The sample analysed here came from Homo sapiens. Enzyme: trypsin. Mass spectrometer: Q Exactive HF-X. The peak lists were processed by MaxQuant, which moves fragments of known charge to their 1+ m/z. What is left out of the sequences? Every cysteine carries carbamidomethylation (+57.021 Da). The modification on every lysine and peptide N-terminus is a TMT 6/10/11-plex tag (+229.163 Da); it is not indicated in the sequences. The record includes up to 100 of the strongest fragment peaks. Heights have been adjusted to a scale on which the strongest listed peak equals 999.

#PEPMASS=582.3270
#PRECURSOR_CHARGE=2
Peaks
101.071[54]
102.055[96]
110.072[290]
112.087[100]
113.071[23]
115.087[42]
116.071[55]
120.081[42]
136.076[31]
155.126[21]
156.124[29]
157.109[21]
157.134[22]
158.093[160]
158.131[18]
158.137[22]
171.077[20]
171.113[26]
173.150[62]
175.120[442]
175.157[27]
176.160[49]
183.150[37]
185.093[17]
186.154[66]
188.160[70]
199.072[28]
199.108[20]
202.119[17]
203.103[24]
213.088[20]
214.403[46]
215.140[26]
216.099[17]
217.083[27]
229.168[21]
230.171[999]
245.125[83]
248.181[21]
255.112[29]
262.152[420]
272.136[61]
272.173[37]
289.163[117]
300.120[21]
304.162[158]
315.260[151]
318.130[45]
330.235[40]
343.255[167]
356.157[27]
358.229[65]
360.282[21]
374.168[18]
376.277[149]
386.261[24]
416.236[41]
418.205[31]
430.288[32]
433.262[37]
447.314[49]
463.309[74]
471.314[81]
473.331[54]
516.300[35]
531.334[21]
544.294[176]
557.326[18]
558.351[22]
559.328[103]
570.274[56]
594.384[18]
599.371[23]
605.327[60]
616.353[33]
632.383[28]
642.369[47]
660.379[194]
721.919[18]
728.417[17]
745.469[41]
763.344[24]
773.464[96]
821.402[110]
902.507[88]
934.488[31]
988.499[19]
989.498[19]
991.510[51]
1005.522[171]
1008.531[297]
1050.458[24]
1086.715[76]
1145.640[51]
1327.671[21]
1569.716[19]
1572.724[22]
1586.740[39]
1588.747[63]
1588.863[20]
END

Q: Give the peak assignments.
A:
  175.120 y1 +R
  262.152 y2 +S
  605.327 y5 +TLE
  821.402 y7 +SE
  343.255 b1 +I
  430.288 b2 +S
  559.328 b3 +E
  660.379 b4 +T
  773.464 b5 +L
  902.507 b6 +E
  157.109 y1-H2O
  158.093 y1-NH3
  245.125 y2-NH3
  374.168 y3-NH3
  642.369 b4-H2O
  315.260 a1
  531.334 a3
  632.383 a4
  745.469 a5
  300.120 int SET-H2O
  318.130 int SET
  102.055 E immonium
  112.087 R-NH3 immonium
  230.171 cleaved tag

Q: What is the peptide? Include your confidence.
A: ISETLESR, probability 99%

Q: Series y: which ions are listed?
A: y1, y2, y5 and y7.

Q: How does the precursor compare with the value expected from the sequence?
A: Compared with the calculated m/z (582.3271), the error amounts to -0.2 ppm.

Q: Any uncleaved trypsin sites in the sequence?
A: Zero missed sites.

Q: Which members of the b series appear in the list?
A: b1, b2, b3, b4, b5 and b6.